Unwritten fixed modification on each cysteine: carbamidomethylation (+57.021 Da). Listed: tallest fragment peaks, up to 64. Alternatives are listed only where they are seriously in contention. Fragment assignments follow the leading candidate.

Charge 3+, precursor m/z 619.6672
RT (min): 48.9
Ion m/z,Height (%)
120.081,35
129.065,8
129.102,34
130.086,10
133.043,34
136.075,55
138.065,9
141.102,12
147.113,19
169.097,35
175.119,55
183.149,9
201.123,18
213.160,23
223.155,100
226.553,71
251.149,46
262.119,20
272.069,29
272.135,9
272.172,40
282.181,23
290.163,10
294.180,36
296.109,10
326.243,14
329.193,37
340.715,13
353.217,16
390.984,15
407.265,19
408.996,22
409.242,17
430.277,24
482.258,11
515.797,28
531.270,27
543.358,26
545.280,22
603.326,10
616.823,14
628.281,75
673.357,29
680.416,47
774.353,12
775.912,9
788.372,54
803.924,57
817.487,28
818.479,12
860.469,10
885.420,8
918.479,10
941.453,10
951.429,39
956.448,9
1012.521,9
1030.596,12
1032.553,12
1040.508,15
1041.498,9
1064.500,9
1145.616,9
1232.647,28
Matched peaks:
y1 175.119
y4 430.277
y5 543.358
y6 680.416
y6(2+) 340.715
y7 817.487
y7(2+) 409.242
y10 1030.596
y10(2+) 515.797
y11 1145.616
y12 1232.647
y12(2+) 616.823
y13(2+) 673.357
y16(2+) 803.924
y17(2+) 860.469
b2 251.149
b10 941.453
b11 1040.508
b3-18 290.163
a2 223.155
a11 1012.521
GGF internal 262.119
F immonium 120.081
Suggested sequence: HIGGFLSDGGVHHIAALR
Match confidence: near certain, 99%
Mods: none; Calculated monoisotopic mass: 1855.9805 Da; Error: -0.4 ppm; Intensity explained: 41%; Backbone bonds with an ion: 12 of 17; Protein: Dehydrogenase (Ferpe_0297, H9UA95); Position in protein: 181-198; Residues whose order the peaks leave open: G3-F5, A15-L17

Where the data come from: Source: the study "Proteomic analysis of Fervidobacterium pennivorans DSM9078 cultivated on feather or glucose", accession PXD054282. Source organism: Fervidobacterium pennivorans DSM 9078. Conditions of this sample: strain: DSM 9078; genome: CP003260. For digestion, trypsin was used. These spectra were measured on Orbitrap Exploris 480.